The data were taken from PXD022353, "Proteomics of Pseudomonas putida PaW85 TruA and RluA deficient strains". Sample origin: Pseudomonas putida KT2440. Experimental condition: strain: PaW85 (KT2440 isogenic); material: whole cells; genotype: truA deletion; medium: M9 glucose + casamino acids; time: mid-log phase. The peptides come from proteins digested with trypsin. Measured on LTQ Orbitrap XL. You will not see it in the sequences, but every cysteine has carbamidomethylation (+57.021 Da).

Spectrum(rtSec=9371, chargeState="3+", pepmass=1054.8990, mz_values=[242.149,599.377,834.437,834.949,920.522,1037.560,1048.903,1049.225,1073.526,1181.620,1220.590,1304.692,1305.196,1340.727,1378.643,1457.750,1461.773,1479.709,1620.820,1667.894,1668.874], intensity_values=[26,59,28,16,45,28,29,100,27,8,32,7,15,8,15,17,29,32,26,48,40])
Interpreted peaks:
* 242.149 = b2
* 599.377 = y5
* 834.437 = y14++
* 920.522 = y8
* 1037.560 = b10-NH3
* 1048.903 = parent-H2O+++
* 1049.225 = parent-NH3+++
* 1181.620 = y10
* 1304.692 = y23++
* 1305.196 = y23++ M+1
* 1457.750 = y12
* 1667.894 = y14
Interpretation: QILEASGQKVPESKPIFEFNPSHPLIEK
Confidence: 0.90
Modified residues: none; Chemical formula: C145H228N36O43; Monoisotopic mass: 3161.6761 Da; Mass error: -0.3 ppm; Cleavages seen: 7 of 27; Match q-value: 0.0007; Source protein: Chaperone protein HtpG (htpG, Q88FB9); Position in protein: 559-586; Organism: Pseudomonas putida